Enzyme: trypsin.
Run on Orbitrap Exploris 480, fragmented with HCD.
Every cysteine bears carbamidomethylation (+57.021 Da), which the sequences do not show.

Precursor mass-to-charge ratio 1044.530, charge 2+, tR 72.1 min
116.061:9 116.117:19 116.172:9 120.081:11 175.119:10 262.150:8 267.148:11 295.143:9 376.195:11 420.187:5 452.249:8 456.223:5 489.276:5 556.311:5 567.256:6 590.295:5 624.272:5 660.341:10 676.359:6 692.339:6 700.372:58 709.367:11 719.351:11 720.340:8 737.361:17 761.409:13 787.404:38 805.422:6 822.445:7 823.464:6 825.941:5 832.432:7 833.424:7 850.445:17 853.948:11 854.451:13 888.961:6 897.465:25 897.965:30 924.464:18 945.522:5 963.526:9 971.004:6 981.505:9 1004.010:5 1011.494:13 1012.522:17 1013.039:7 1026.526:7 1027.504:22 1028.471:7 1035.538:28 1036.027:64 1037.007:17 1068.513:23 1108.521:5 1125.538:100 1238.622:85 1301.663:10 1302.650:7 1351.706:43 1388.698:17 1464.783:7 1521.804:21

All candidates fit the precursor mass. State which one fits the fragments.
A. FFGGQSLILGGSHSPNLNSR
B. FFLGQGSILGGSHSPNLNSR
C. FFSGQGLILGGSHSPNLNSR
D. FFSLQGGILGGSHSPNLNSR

Answer: C
The counts of b and y ions that match are 23 for A, 21 for B, 27 for C and 22 for D.

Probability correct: 99%
Fragment assignments: 120.081: Imm-F, 175.119: y1, 262.150: y2, 267.148: a2, 295.143: b2, 376.195: y3, 420.187: internal FSGQ, 489.276: y4, 567.256: b5, 624.272: b6, 676.359: y13 2+, 700.372: y6, 709.367: a7, 719.351: b7-H2O, 720.340: b7-NH3, 737.361: b7, 761.409: y15 2+, 787.404: y7, 822.445: a8, 832.432: b8-H2O, 833.424: b8-NH3, 850.445: b8, 853.948: y17 2+, 854.451: y17 2+ 13C, 897.465: y18 2+, 897.965: y18 2+ 13C, 924.464: y8, 945.522: b9-H2O, 963.526: b9, 971.004: y19 2+, 1011.494: y9, 1036.027: precursor-NH3 2+, 1068.513: y10, 1108.521: y11-NH3, 1125.538: y11, 1238.622: y12, 1301.663: b13, 1351.706: y13, 1388.698: b14, 1464.783: y14, 1521.804: y15